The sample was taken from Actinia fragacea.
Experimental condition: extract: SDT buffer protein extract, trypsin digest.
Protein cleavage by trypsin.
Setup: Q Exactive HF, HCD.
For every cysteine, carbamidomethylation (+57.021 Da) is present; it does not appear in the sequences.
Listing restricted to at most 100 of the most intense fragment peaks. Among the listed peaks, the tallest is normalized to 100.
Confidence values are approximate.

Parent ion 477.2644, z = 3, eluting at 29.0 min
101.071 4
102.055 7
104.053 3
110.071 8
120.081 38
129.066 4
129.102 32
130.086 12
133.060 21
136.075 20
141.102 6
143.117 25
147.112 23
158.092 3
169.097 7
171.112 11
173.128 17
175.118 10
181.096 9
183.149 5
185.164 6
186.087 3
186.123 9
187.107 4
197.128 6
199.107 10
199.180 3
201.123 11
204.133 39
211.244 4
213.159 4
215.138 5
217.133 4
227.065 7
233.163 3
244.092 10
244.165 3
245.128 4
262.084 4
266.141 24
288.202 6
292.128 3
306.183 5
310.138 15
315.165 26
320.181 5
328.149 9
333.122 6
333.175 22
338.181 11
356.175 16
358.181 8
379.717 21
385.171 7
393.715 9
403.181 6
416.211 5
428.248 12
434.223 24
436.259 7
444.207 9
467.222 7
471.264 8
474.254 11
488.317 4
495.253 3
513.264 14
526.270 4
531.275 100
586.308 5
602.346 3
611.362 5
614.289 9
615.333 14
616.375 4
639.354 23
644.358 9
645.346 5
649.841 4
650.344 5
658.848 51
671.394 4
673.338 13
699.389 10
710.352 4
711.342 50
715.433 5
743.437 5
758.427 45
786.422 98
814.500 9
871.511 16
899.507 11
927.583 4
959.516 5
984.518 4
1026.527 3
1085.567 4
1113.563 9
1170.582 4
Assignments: 102.055: Imm-E, 120.081: Imm-F, 129.102: y1-H2O, 130.086: y1-NH3, 141.102: int. PA-CO, 147.112: y1, 169.097: int. PA, 171.112: int. PT-CO, 173.128: a2, 181.096: int. PT-H2O, 186.123: y2-H2O, 187.107: y2-NH3, 199.107: int. PT, 201.123: b2, 204.133: y2, 266.141: y5++, 310.138: int. PTE-H2O, 315.165: b3, 320.181: b6++, 328.149: int. PTE, 333.175: y3, 358.181: int. SNR, 385.171: int. PTEG, 393.715: b7++, 416.211: y4-H2O, 434.223: y4, 471.264: b4, 513.264: y5-H2O, 531.275: y5, 611.362: a6, 615.333: y11++, 639.354: b6, 644.358: y6, 649.841: y12-H2O++, 650.344: y12-H2O++ M+1, 658.848: y12++, 758.427: a7, 786.422: b7, 871.511: a8, 899.507: b8, 959.516: y9
Peptide call: LSNRPAFLPTEGK (99%)
PTMs: none | Molecular formula: C64H104N18O19 | Monoisotopic mass: 1428.7725 Da | Error: -0.8 ppm | Intensity explained: 64% | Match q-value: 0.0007 | From protein: Alpha-actinin-1-like (LOC116297027, A0A6P8HXB0) | Position in protein: 342-354 | Observed mass: 1428.771 Da | Order not fixed by the main ion series: P5-A6